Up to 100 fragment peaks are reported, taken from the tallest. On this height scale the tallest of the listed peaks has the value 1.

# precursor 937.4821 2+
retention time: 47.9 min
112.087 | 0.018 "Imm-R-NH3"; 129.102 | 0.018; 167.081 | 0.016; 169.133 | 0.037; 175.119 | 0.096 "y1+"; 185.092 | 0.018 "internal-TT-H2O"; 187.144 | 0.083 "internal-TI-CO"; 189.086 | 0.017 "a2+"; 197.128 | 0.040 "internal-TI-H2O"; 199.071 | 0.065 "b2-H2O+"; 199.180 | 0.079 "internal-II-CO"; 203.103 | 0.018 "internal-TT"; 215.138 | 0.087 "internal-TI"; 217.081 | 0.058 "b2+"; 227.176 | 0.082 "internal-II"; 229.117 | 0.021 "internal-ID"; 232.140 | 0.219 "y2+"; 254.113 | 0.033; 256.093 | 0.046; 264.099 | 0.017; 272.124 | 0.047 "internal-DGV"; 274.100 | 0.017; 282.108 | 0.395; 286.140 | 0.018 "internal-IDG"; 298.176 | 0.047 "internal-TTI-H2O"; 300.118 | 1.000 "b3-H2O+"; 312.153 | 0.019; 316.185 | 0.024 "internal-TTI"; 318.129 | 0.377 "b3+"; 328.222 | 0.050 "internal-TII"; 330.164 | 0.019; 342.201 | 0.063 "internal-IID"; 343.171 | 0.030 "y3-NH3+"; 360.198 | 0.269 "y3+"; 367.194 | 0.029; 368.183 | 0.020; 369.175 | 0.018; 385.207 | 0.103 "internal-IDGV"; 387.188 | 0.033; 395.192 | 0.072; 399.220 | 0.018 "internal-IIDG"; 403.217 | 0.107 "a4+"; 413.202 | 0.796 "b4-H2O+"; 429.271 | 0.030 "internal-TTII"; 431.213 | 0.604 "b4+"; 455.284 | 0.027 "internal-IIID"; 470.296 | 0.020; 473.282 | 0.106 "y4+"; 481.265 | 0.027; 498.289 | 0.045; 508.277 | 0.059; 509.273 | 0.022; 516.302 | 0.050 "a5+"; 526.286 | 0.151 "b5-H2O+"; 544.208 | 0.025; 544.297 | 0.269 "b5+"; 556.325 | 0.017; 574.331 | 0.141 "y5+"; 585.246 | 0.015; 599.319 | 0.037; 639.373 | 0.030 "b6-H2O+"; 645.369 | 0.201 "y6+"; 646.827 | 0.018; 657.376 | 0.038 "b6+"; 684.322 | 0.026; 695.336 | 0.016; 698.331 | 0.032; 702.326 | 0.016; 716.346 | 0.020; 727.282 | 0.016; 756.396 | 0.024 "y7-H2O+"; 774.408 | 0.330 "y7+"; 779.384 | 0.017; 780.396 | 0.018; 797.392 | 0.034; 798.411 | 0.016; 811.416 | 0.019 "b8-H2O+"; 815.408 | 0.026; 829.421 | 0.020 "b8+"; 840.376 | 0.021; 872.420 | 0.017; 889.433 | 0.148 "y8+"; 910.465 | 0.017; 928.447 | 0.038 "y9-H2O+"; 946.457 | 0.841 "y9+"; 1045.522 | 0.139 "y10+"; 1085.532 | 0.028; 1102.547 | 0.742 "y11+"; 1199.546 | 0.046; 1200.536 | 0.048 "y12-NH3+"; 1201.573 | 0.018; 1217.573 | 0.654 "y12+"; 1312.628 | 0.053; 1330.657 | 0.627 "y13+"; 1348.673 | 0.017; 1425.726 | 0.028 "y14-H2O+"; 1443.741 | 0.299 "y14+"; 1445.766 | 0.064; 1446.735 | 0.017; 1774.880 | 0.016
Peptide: DTTIIIDGVGDEATIQGR 99%
Modifications: none
Elemental formula: C78H132N22O31
Theoretical neutral mass: 1872.9429 Da
Cleavages seen: 16 of 17
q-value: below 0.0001
Measured neutral mass: 1872.950 Da
Order not fixed by the main ion series: D1-T2

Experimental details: Protease used: trypsin. MS/MS on Q Exactive, fragmentation by HCD.